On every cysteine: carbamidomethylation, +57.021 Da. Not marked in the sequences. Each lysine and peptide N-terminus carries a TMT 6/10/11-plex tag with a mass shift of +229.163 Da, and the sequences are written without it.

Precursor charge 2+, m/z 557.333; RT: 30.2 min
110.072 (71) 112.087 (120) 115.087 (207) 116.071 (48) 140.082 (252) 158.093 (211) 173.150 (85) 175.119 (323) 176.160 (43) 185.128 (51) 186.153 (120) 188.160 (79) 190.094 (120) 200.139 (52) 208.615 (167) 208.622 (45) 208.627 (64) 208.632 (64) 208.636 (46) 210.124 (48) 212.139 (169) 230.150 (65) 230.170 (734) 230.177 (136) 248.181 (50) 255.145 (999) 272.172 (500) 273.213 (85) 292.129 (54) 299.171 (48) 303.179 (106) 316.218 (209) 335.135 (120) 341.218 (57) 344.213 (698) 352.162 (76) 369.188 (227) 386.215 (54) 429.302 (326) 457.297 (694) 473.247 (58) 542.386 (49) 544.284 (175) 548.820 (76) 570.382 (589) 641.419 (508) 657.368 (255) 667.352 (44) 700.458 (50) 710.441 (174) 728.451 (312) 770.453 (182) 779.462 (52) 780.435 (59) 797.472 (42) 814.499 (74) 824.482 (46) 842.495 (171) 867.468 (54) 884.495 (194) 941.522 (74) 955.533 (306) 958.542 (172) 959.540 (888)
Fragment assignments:
- y(1), 175.119
- y(2), 272.172
- y(3), 386.215
- y(4), 473.247
- y(5), 544.284
- y(6), 657.368
- y(7), 770.453
- b(1), 344.213
- b(2), 457.297
- b(3), 570.382
- b(4), 641.419
- b(5), 728.451
- b(6), 842.495
- y(1)-NH3, 158.093
- y(2)-NH3, 255.145
- y(3)-NH3, 369.188
- b(5)-H2O, 710.441
- b(6)-H2O, 824.482
- a(1), 316.218
- a(2), 429.302
- a(3), 542.386
- a(5), 700.458
- a(6), 814.499
- precursor-NH3²⁺, 548.820
- int(LA), 185.128
- imm. R-NH3, 112.087
- cleaved tag, 230.170
Suggested sequence: NILASNPR
Est. probability: 0.99
Modified residues: only the fixed ones
Elemental formula: C45[13C]4H85N14[15N]O14
Bonds covered: 7 of 7
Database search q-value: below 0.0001
Measured neutral mass: 1112.651 Da
Residues whose order the peaks leave open: none

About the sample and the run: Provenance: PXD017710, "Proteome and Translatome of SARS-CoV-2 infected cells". Organism(s): Homo sapiens. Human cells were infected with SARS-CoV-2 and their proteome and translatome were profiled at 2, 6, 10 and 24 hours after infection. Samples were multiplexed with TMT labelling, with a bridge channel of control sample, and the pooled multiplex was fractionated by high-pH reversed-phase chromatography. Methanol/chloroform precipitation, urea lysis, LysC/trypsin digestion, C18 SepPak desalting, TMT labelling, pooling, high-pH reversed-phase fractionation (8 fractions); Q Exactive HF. Proteins were digested with trypsin. The instrument was Q Exactive HF, and the fragmentation method was HCD.